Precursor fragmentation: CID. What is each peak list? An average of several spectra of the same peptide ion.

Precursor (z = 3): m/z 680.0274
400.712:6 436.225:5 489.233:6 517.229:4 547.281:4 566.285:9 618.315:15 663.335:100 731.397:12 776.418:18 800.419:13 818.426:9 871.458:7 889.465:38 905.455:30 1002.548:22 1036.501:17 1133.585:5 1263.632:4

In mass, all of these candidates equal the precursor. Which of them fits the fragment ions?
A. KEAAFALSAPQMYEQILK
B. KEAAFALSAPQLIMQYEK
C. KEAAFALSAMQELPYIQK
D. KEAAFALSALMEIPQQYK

Selected: D, KEAAFALSALMEIPQQYK. Matched b and y ion counts: 5 for A, 6 for B, 5 for C and 12 for D.

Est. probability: 99%
Peak annotations: {"b8-H2O^2": 400.712, "PQQY internal": 517.229, "b5": 547.281, "y4": 566.285, "b6": 618.315, "y5": 663.335, "b7": 731.397, "y6": 776.418, "b8-H2O": 800.419, "b8": 818.426, "b9-H2O": 871.458, "b9": 889.465, "y7": 905.455, "b10": 1002.548, "y8": 1036.501, "b11": 1133.585}